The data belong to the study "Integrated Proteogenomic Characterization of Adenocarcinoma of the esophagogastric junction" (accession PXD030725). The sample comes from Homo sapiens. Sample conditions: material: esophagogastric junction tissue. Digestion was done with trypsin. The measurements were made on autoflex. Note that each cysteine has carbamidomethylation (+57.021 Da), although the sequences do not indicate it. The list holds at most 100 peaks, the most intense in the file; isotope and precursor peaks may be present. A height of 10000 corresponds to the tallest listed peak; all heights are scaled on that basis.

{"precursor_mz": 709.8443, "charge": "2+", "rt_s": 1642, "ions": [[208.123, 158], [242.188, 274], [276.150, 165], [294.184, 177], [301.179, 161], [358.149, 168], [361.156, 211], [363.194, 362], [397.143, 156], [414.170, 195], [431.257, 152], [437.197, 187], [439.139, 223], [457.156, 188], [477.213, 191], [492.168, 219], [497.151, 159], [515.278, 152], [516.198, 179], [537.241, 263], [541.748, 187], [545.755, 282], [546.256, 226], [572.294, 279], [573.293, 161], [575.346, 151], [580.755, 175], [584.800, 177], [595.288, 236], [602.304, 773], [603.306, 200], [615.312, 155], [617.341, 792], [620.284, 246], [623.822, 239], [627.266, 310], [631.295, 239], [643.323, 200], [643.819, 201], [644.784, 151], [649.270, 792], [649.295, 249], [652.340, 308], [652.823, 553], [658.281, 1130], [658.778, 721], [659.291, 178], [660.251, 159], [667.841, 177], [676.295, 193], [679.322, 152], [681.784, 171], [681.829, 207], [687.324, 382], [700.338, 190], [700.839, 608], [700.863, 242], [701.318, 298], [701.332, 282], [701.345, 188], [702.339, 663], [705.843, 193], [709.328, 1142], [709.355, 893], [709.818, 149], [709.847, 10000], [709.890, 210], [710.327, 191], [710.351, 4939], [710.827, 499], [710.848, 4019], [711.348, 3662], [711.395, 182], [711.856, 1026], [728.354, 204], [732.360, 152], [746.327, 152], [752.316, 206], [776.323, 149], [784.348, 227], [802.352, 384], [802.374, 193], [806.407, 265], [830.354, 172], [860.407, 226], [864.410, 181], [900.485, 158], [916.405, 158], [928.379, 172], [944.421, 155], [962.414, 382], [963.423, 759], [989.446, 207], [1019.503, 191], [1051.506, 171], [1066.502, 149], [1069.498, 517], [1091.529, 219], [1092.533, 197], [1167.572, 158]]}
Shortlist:
  GGTLKDDDWGNIK: very high
Molecular formula: C61H95N17O22
Precursor error: -6.8 ppm
Matched intensity: 58%
Cleavages seen: 8 of 12
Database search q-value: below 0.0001
Protein: Ubiquitin carboxyl-terminal hydrolase 14 (USP14, P54578)
Order not shown by the fragments: G10-K13
Fragment assignments:
358.149 int(WGN)
431.257 y_4
537.241 y_9-NH3 2+
545.755 y_9 2+
546.256 y_9 2+ isotope
572.294 b_6
573.293 b_6 isotope
602.304 y_10 2+
617.341 y_5
643.819 y_11-H2O 2+
652.823 y_11 2+
687.324 b_7
700.839 precursor-H2O 2+
701.332 precursor-NH3 2+
709.847 precursor 2+
710.351 precursor 2+ isotope
710.848 precursor 2+ 2nd isotope
711.348 precursor 2+ 3rd isotope
732.360 y_6
784.348 b_8-H2O
802.352 b_8
830.354 y_7-NH3
962.414 y_8